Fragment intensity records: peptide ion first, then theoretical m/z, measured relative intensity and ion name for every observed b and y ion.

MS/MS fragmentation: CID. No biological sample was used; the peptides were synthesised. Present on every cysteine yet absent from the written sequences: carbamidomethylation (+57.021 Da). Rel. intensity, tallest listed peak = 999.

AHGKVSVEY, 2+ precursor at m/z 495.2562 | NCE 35
182.081 180 y1
209.103 519 b2
247.148 110 b5²⁺
266.125 30 b3
311.124 80 y2
340.198 40 b7²⁺
391.208 240 y7²⁺
394.220 40 b4
404.719 549 b8²⁺
410.192 30 y3
459.738 739 y8²⁺
580.320 40 b6
596.293 20 y5
679.389 270 b7
724.388 40 y6
781.409 999 y7
808.431 260 b8

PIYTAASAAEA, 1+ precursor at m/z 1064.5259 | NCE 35
374.207 20 b3
475.255 30 b4
546.292 60 b5
590.278 20 y7
617.329 190 b6
691.326 20 y8
704.361 110 b7
775.398 250 b8
846.436 569 b9
854.389 40 y9
975.478 999 b10

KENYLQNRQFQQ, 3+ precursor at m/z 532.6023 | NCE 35
258.145 55 b2
275.135 41 y2
324.671 27 b5²⁺
388.701 68 b6²⁺
422.203 41 y3
445.722 27 b7²⁺
474.736 41 y7²⁺
523.773 68 b8²⁺
535.251 14 b4
550.262 14 y4
587.802 110 b9²⁺
648.335 55 b5
661.336 287 b10²⁺
725.365 999 b11²⁺
776.394 14 b6
820.406 41 y6

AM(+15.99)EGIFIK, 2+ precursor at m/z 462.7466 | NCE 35
147.113 50 y1
219.080 170 b2
260.197 50 y2
348.122 130 b3
405.144 20 b4
407.265 190 y3
427.228 300 y7²⁺
518.228 70 b5
520.349 30 y4
577.371 270 y5
665.296 50 b6
706.413 999 y6
778.380 150 b7
853.449 10 y7

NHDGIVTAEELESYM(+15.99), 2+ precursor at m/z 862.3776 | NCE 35
329.117 160 y2
416.149 290 y3
424.158 30 b4
537.242 270 b5
545.191 190 y4
636.310 649 b6
654.807 140 b12²⁺
658.275 300 y5
698.323 430 b13²⁺
737.358 80 b7
779.855 250 b14²⁺
787.318 450 y6
805.356 390 y14²⁺
808.395 629 b8
916.360 190 y7
937.437 599 b9
987.398 250 y8
1066.480 390 b10
1088.445 280 y9
1179.564 849 b11
1187.514 260 y10
1308.607 999 b12
1395.639 200 b13
1472.646 40 y13
1558.702 280 b14

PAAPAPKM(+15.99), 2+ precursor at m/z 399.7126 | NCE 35
166.053 60 y1
169.097 480 b2
240.134 649 b3
280.149 30 y5²⁺
315.668 100 y6²⁺
337.187 30 b4
391.201 170 y3
408.224 60 b5
462.238 30 y4
505.277 10 b6
559.291 999 y5
630.328 450 y6
633.372 90 b7
701.365 90 y7

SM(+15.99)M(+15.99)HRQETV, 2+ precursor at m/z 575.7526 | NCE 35
402.168 100 b6²⁺
458.719 200 y7²⁺
466.689 649 b7²⁺
476.235 150 y4
517.213 999 b8²⁺
519.169 100 b4
632.336 200 y5
675.270 50 b5
769.395 100 y6
803.329 100 b6
916.431 100 y7
932.371 50 b7

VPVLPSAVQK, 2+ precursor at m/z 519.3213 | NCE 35
197.128 140 b2
296.197 80 b3
315.184 50 y6²⁺
371.727 20 y7²⁺
409.281 200 b4
469.787 999 y9²⁺
532.309 10 y5
629.362 819 y6
664.403 10 b7
742.446 250 y7
763.471 10 b8
841.514 220 y8
891.530 30 b9
938.567 30 y9